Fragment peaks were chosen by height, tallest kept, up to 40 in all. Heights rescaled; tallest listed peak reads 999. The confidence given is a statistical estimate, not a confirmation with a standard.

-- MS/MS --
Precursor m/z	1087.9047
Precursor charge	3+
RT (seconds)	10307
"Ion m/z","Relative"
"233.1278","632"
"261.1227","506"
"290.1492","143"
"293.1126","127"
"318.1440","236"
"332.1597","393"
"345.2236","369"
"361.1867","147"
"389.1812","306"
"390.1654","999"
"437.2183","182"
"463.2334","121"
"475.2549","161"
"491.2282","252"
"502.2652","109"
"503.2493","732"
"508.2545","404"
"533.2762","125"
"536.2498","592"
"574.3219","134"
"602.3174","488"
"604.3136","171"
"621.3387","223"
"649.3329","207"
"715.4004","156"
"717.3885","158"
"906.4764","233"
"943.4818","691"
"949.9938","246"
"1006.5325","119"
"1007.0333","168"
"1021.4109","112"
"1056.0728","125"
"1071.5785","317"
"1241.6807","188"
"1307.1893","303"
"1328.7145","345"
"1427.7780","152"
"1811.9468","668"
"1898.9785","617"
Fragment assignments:
345.2236	y3 +AVR
717.3885	y7
943.4818	y9 +PE
1071.5785	y10 +K
1241.6807	y12 +GI
621.3387	y12++
1328.7145	y13 +S
1427.7780	y14 +V
1811.9468	y18
906.4764	y18++
1898.9785	y19 +S
949.9938	y19++
1006.5325	y20++ +I
1056.0728	y21++ +V
1307.1893	y25++
536.2498	b5
649.3329	b6 +I
508.2545	a5
233.1278	internal PY-CO
261.1227	internal PY
293.1126	internal YE
318.1440	internal GPY
332.1597	internal PYA
389.1812	internal GPYA
390.1654	internal PYE
503.2493	internal IPYE
602.3174	internal PYEIV
715.4004	internal PYEIVI
1007.0333	y20++ 13C
Assignment: FGPYAIPYEIVISPTGEVSGIKPESVADAVR (90%)
Chemical formula: C150H233N35O46; Calculated monoisotopic mass: 3260.6969 Da; Precursor error: -1.4 ppm; Bonds covered: 13 of 30; Protein's organism: Chlorobaculum tepidum; Neutral mass: 3260.692 Da

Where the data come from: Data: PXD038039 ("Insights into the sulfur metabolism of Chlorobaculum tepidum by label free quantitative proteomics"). The analysed material came from Chlorobaculum tepidum TLS. Sample details: material: whole cell lysate; time: 20 hours post incubation. For digestion, trypsin was used. Ion dissociation was performed by HCD.